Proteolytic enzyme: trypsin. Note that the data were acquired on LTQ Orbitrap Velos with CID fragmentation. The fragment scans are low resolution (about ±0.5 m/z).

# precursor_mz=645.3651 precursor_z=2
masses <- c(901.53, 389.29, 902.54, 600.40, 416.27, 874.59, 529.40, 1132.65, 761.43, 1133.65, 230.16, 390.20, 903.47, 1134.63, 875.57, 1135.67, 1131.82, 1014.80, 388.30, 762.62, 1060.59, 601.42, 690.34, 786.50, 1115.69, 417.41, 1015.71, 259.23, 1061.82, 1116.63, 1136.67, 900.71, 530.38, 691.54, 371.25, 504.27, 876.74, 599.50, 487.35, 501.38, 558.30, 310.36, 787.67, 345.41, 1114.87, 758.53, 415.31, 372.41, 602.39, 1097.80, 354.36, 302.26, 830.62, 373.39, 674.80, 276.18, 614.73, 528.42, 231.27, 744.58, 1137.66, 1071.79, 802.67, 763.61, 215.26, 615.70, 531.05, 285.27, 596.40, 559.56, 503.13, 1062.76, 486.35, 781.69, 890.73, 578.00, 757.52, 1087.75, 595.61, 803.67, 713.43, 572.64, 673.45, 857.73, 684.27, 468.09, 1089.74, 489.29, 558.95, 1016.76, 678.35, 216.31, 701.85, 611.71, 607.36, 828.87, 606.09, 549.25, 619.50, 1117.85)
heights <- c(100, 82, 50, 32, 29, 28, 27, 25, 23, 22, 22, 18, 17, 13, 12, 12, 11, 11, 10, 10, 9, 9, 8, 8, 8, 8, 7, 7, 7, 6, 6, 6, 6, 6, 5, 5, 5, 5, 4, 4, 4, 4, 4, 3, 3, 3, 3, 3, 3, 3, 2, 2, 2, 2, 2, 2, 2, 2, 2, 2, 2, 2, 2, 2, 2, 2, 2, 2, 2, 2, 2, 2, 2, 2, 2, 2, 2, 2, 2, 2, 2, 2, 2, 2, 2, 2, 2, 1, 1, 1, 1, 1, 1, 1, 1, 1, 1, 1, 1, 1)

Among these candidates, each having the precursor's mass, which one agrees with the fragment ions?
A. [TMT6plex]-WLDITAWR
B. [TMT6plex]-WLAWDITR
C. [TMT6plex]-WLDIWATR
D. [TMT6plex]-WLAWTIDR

B fits best. Number of matched b and y ions: 6 for A, 14 for B, 8 for C and 10 for D.

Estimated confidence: 0.99
Ion assignments:
259.23 → y2-NH3
276.18 → y2
371.25 → y3-H2O
388.30 → a1
389.29 → y3
390.20 → y3 isotope
416.27 → b1
417.41 → b1 isotope
487.35 → y4-NH3
501.38 → a2
504.27 → y4
529.40 → b2
530.38 → b2 isotope
600.40 → b3
601.42 → b3 isotope
690.34 → y5
758.53 → a4
761.43 → y6
762.62 → y6 isotope
786.50 → b4
787.67 → b4 isotope
874.59 → y7
875.57 → y7 isotope
901.53 → b5
902.54 → b5 isotope
1115.69 → b7
1116.63 → b7 isotope